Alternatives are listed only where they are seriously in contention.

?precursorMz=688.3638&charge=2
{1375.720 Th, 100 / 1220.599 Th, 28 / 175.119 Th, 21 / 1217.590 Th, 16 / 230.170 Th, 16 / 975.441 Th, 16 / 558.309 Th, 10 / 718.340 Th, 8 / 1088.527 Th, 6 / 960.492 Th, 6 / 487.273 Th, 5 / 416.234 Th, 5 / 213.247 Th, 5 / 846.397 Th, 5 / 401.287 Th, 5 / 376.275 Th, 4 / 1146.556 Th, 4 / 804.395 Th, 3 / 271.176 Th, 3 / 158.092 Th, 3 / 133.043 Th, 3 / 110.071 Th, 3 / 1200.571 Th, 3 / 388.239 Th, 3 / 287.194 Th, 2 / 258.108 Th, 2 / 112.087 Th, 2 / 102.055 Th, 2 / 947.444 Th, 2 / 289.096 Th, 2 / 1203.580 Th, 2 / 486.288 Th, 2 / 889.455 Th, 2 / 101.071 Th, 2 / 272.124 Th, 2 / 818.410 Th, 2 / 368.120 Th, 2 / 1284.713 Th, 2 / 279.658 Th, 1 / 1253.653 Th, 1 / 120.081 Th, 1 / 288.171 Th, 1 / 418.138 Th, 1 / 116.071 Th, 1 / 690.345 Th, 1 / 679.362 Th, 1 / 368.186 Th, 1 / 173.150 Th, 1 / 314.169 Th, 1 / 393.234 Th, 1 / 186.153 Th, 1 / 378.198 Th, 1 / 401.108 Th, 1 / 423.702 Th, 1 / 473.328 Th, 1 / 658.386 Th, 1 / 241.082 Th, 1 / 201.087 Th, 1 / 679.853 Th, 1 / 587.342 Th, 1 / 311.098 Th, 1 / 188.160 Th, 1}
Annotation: 101.07 = Q immonium | 102.06 = E immonium | 112.09 = R-NH3 immonium | 133.04 = C(cam) immonium | 158.09 = y1-NH3 | 175.12 = y1 | 230.17 = whole tag | 271.18 = y2-NH3 | 272.12 = internal EAA | 287.19 = b1 | 388.24 = a2 | 401.29 = y3 | 416.23 = b2 | 418.14 = internal C(cam)QE | 487.27 = b3 | 558.31 = b4 | 658.39 = y5 | 679.36 = prec-H2O++ | 679.85 = prec-NH3++ | 690.35 = a5 | 718.34 = b5 | 846.40 = b6 | 889.46 = y7 | 947.44 = a7 | 960.49 = y8 | 975.44 = b7 | 1088.53 = b8 | 1375.72 = prec
Leading candidate: (tmt)-GEAAC(cam)QELLR
Confidence: 99%
Theoretical neutral mass: 1374.7128 Da
Bonds covered: 9 of 9
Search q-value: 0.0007
Organism: Homo sapiens
Observed mass: 1374.713 Da

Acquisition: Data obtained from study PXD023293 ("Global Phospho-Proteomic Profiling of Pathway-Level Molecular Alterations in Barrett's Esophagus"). The analysed material came from Homo sapiens. Conditions of this sample: material: esophageal biopsy; multiplexed: Barrett's esophagus, paired adjacent normal and non-Barrett's control biopsies. Peptides were generated by digestion with trypsin. The instrument in this experiment was Q Exactive HF-X. Processing: isotope clusters collapsed and converted to charge 1; other peaks left as measured.